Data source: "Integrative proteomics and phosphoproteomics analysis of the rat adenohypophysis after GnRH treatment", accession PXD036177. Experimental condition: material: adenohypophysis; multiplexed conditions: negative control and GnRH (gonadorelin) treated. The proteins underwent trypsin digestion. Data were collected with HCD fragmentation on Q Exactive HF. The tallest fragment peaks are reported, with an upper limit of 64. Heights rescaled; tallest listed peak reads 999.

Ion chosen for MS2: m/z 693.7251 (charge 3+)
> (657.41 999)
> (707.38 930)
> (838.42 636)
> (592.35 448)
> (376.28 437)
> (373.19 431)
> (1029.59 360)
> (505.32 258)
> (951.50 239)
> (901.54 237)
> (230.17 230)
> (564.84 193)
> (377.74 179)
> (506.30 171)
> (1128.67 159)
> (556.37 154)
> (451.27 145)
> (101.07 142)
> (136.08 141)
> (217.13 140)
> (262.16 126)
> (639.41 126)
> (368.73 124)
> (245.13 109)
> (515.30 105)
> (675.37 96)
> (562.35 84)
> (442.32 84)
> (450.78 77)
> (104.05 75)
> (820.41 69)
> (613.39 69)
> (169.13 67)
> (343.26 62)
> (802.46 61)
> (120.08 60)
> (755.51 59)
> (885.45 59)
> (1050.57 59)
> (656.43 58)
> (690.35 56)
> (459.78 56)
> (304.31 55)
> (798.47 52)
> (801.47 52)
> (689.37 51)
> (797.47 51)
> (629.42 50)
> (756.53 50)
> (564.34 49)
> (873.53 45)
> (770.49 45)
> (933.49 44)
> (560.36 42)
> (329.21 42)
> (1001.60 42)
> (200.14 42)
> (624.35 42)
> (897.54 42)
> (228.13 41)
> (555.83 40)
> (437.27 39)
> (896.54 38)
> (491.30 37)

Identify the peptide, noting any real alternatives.
[+229.1629]-IVNTPFQVLMN[+0.9840]SEK[+229.1629]
Chance of being right: 0.99
Lower-ranked matches: none

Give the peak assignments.
657.41 b_4+, 707.38 y_4+, 838.42 y_5+, 592.35 y_3+, 376.28 y_1+, 373.19 internal PFQ, 1029.59 b_7+, 505.32 y_2+, 951.50 y_6+, 901.54 b_6+, 230.17 cleaved tag, 1128.67 b_8+, 556.37 b_3+, 101.07 Q immonium, 217.13 internal PF-CO, 639.41 b_4-H2O+, 245.13 internal PF, 442.32 b_2+, 104.05 M immonium, 820.41 y_5-H2O+, 343.26 b_1+, 120.08 F immonium, 1050.57 y_7+, 690.35 y_4-NH3+, 689.37 y_4-H2O+, 629.42 a_4+, 933.49 y_6-H2O+, 1001.60 a_7+, 200.14 internal QV-CO, 228.13 internal QV

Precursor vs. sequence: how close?
Error in ppm: +2.3 (calculated m/z 693.7235).

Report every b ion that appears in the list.
b1, b2, b3, b4, b6, b7 and b8.

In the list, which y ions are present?
y1, y2, y3, y4, y5, y6 and y7.